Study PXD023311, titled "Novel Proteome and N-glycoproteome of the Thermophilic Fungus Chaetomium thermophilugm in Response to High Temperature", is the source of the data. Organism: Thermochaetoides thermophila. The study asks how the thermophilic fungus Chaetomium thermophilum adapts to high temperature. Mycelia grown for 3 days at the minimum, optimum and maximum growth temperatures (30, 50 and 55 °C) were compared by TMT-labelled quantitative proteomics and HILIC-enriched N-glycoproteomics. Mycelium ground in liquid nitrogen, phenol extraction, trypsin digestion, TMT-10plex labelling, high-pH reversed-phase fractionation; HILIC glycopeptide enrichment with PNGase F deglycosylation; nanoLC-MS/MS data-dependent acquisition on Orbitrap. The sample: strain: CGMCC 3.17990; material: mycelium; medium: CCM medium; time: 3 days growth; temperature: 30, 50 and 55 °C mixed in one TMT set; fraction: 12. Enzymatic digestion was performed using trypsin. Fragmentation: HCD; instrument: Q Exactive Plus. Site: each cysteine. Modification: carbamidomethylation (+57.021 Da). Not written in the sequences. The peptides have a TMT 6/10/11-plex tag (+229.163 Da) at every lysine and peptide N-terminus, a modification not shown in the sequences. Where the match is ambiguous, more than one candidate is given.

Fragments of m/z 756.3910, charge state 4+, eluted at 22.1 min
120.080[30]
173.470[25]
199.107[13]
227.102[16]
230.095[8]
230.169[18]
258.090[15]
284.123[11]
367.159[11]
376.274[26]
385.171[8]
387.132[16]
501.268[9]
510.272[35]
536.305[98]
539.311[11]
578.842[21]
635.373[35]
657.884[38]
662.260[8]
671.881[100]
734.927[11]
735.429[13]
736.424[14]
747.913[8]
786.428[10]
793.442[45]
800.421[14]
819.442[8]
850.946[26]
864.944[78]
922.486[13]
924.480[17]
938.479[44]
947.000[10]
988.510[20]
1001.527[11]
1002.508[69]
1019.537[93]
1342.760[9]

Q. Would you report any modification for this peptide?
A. The answer is no.

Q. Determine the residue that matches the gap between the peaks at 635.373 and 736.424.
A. Taking the difference yields 101.051, in agreement with threonine (T), residue mass 101.048.

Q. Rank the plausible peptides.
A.
#1 THAPRPLPGWPCEFQPEGTVCK - 0.99

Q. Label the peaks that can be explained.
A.
376.27: y1
536.31: y2
635.37: y3
736.42: y4
793.44: y5
922.49: y6
1019.54: y7
510.27: y7(2+)
539.31: b3
578.84: b9(2+)
1342.76: b10
671.88: b10(2+)
800.42: b12(2+)
864.94: b13(2+)
938.48: b14(2+)
1002.51: b15(2+)
1001.53: y7-H2O
501.27: y7-H2O(2+)
199.11: int PE-CO
227.10: int PE
230.10: int PC-CO
258.09: int PC
284.12: int PEG
385.17: int PEGT
387.13: int PCE
662.26: int PCEFQ
120.08: imm. F
230.17: cleaved tag

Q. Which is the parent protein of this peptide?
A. Probable alpha/beta-glucosidase agdC (CTHT_0050770, G0SD45, Chaetomium thermophilum), residues 468 to 489.

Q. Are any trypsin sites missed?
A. No missed cleavages.

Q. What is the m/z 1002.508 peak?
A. m/z 1002.508 corresponds to b15(2+), i.e. the first 15 residues (THAPRPLPGWPCEFQ), charge 2+.